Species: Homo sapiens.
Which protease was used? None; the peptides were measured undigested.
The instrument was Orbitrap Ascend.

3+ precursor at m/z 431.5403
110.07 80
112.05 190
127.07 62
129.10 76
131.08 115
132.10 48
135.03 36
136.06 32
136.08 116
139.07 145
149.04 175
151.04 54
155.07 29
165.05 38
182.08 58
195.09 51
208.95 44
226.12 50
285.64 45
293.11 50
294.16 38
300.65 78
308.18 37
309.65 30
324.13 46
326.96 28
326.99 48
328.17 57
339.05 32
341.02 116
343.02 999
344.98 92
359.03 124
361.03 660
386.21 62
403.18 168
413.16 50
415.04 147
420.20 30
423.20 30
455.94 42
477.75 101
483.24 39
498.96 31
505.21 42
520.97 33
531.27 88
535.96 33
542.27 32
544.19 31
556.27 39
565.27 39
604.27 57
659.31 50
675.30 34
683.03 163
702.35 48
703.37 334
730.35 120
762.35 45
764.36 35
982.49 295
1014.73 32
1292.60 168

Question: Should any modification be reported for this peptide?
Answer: No, none.

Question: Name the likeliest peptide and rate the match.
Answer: RMDKSAVGHEY
Confidence: 0.99
Competing matches: -

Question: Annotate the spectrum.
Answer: imm H = 110.07; imm Y = 136.08; y1 = 182.08; y2-18 = 293.11; b5-18^2+ = 300.65; b5^2+ = 309.65; b3 = 403.18; b9-17^2+ = 483.24; y4 = 505.21; b4 = 531.27; b10^2+ = 556.27; y5 = 604.27; y6 = 675.30; y7 = 762.35; b9 = 982.49; precursor = 1292.60

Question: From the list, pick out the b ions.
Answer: b3, b4, b5, b9 and b10.